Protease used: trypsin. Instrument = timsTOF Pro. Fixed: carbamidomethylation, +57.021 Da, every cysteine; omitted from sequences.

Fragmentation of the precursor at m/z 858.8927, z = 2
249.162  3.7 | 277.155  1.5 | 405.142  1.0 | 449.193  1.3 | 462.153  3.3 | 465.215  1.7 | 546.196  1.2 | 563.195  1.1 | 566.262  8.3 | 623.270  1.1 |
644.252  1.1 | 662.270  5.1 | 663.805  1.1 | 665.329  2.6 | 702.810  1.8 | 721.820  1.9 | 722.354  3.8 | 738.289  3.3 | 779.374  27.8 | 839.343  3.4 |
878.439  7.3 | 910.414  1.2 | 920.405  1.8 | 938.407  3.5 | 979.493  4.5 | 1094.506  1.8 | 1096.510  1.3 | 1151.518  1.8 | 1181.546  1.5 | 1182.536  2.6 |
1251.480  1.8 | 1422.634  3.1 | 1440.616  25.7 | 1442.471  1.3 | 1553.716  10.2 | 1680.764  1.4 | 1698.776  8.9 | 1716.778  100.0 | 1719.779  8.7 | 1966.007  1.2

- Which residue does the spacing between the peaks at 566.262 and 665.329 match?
  The step is 99.067; valine (V) has residue mass 99.068 and matches it.

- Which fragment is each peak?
  249.162 = a2 | 277.155 = b2 | 465.215 = y4 | 566.262 = y5 | 623.270 = b6 | 665.329 = y6 | 722.354 = y7 | 738.289 = b7 | 779.374 = y8 | 839.343 = b8 | 878.439 = y9 | 910.414 = a9 | 920.405 = b9-H2O | 938.407 = b9 | 979.493 = y10 | 1094.506 = y11 | 1151.518 = b12 | 1181.546 = y12 | 1422.634 = y15-H2O | 1440.616 = y15 | 1553.716 = y16 | 1716.778 = precursor

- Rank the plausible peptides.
  YIN[Deamidated]GSSDTVGGVTCASK
Probability: 95%